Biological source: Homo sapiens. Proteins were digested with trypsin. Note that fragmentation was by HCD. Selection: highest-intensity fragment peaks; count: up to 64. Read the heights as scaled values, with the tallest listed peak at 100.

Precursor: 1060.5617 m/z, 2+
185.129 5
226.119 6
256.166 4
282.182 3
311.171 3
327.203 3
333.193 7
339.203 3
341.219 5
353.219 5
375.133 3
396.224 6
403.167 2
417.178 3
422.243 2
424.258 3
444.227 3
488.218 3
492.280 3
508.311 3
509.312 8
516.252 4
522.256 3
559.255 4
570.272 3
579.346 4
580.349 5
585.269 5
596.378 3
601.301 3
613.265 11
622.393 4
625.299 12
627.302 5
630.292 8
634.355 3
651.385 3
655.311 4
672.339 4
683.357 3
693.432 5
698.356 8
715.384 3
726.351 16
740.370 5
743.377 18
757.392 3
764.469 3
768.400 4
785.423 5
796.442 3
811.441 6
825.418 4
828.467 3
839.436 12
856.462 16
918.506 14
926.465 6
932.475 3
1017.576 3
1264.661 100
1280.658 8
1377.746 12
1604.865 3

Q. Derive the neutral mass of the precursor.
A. 2119.109 Da, the result of (m/z minus 1.00728) times 2.

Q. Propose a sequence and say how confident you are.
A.
#1 LAAC(+57.02)VN(+0.98)LIPQITSIYEWK - firm

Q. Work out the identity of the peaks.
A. 1264.66 y10, 743.38 b7, 856.46 b8, 726.35 b7-NH3, 839.44 b8-NH3, 1377.75 y11, 625.30 y4, 613.27 b6-NH3, 630.29 b6, 333.19 y2, 926.47 y7, 226.12 internal PQ, 185.13 b2, 256.17 b3, 825.42 y6, 488.22 internal C(+57.02)VN(+0.98)L, 339.20 internal IPQ, 715.38 a7, 375.13 internal C(+57.02)VN(+0.98), 828.47 a8, 444.23 y3-H2O

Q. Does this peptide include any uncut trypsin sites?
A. Zero.

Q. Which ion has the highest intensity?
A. m/z 1264.661 is labelled y10, which refers to the last 10 residues (PQITSIYEWK), charge 1+.